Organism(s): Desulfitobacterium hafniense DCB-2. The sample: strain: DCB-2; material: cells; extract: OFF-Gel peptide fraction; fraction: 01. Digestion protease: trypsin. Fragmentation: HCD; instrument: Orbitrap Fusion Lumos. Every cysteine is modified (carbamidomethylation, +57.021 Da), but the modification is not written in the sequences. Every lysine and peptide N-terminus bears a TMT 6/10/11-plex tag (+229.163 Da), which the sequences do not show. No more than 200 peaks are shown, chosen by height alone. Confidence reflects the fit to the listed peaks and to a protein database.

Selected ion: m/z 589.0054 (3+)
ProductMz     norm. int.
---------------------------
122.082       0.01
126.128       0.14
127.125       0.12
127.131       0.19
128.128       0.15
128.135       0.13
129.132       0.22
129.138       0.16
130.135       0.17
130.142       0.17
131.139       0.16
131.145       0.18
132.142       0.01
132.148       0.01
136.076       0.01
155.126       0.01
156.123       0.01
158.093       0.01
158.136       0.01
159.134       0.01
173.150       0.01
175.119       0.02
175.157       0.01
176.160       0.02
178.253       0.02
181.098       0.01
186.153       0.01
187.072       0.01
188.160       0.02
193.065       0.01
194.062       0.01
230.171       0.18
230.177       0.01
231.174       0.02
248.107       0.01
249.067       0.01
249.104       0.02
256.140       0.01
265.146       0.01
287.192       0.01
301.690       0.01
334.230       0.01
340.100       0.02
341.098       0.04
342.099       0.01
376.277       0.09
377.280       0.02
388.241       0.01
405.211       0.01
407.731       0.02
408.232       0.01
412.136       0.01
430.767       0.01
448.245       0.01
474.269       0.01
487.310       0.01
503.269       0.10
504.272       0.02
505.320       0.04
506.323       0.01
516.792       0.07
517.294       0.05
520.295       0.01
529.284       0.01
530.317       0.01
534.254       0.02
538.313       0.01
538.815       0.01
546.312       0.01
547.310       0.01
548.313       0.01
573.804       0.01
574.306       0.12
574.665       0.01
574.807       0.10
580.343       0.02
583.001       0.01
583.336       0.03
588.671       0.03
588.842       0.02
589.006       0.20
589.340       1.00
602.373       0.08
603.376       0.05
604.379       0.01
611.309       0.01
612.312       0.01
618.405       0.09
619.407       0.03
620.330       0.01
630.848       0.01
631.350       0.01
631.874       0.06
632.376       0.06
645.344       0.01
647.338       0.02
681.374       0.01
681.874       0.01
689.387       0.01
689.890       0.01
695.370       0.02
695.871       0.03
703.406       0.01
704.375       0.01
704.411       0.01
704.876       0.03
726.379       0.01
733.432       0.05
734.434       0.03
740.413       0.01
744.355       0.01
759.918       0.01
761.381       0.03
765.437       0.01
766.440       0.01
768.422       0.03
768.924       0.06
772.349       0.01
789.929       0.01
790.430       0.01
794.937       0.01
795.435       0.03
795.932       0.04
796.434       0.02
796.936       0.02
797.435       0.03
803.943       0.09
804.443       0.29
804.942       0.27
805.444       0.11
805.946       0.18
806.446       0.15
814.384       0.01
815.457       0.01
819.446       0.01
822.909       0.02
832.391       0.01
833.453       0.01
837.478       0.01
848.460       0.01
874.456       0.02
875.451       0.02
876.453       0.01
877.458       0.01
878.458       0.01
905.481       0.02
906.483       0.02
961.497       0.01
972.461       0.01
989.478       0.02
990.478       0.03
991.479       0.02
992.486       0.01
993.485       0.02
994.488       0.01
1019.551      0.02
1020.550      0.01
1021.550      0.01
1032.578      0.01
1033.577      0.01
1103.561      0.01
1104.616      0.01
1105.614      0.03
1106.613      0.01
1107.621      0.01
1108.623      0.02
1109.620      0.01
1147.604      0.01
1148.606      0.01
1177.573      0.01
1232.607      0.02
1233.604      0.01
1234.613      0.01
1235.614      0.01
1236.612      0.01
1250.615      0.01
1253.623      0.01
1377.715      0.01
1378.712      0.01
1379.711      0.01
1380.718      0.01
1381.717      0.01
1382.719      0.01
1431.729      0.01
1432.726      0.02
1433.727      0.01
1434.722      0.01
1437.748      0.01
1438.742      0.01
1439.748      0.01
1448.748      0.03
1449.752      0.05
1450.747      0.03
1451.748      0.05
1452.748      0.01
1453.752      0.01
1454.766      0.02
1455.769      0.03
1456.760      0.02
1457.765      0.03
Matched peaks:
* 126.128 = reporter
* 127.125 = reporter
* 127.131 = reporter
* 128.128 = reporter
* 128.135 = reporter
* 129.132 = reporter
* 129.138 = reporter
* 130.135 = reporter
* 130.142 = reporter
* 131.139 = reporter
* 131.145 = reporter
* 132.142 = reporter 13C
* 132.148 = reporter 13C
* 230.171 = intact tag
* 231.174 = intact tag 13C
* 287.192 = b1
* 376.277 = y1
* 377.280 = y1 13C
* 388.241 = b2
* 430.767 = b4^2
* 487.310 = y2-H2O
* 503.269 = b3
* 504.272 = b3 13C
* 505.320 = y2
* 506.323 = y2 13C
* 516.792 = b6^2
* 517.294 = b6^2 13C
* 530.317 = internal DKG
* 574.306 = b7^2
* 574.807 = b7^2 13C
* 583.001 = precursor-H2O^3
* 583.336 = precursor-NH3^3
* 589.006 = precursor^3
* 618.405 = y3
* 619.407 = y3 13C
* 630.848 = b8^2
* 631.350 = b8^2 13C
* 631.874 = y7^2
* 632.376 = y7^2 13C
* 645.344 = internal DKGD
* 689.387 = y8^2
* 689.890 = y8^2 13C
* 695.370 = b9^2
* 695.871 = b9^2 13C
* 733.432 = y4
* 734.434 = y4 13C
* 848.460 = y5
* 905.481 = y6
* 906.483 = y6 13C
* 1032.578 = b6
* 1147.604 = b7
* 1148.606 = b7 13C
Candidate sequences:
* GTDKGDDLEK: 99%
Calculated monoisotopic mass: 1763.9874 Da
Mass error: +4.0 ppm
Share of listed intensity explained: 45%
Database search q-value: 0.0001
Taxon: Desulfitobacterium hafniense
Precursor neutral mass: 1763.994 Da